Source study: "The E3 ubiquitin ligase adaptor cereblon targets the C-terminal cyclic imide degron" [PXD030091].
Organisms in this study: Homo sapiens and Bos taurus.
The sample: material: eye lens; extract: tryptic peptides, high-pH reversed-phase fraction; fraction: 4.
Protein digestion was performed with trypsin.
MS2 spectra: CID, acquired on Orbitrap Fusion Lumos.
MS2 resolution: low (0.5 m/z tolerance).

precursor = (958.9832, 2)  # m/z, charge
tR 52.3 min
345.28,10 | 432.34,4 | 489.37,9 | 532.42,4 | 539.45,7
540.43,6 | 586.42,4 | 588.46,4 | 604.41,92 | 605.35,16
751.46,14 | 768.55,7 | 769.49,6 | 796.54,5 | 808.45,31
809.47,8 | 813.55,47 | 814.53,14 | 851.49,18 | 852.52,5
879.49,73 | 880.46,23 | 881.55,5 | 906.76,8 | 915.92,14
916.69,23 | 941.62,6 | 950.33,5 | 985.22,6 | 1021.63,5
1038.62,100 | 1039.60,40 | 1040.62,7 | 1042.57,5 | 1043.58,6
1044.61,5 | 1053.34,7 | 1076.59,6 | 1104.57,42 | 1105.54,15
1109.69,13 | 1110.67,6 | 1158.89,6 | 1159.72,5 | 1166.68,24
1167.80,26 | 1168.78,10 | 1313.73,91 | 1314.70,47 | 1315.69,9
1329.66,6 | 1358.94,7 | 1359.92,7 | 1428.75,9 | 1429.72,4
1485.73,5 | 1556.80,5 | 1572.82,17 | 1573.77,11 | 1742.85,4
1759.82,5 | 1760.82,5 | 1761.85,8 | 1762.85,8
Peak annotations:
y5+: 588.46
y7+: 813.55
y8+: 941.62
y9+: 1038.62
y10+: 1109.69
y11+: 1166.68
y12+: 1313.73
y14+: 1485.73
y15+: 1572.82
b1+: 345.28
b2+: 432.34
b4+: 604.41
b5+: 751.46
b6+: 808.45
b7+: 879.49
b9+: 1104.57
b11+: 1329.66
b13+: 1556.80
b15+: 1742.85
y7-NH3+: 796.54
y9-NH3+: 1021.63
b4-H2O+: 586.42
a7+: 851.49
a9+: 1076.59
y4+ or b3+: 489.37
y13+ or b12+: 1428.75
b4+ iso1: 605.35
b6+ iso1: 809.47
y7+ iso1: 814.53
b7+ iso1: 880.46
y9+ iso1: 1039.60
b9+ iso1: 1105.54
y10+ iso1: 1110.67
y12+ iso1: 1314.70
y15+ iso1: 1573.77
ID: [+229.1629]-DSGDFGAPQPQVQSVR (0.99)
Modified residues: a TMT 6/10/11-plex tag on the N-terminus
Formula: C79[13C]4H130N23[15N]O28
Monoisotopic mass: 1915.9591 Da
Error: -3.8 ppm
Explained intensity: 78%
Organism: Bos taurus
Precursor neutral mass: 1915.952 Da
Order not shown by the fragments: G3-D4, P10-Q11, V12-Q13, S14-V15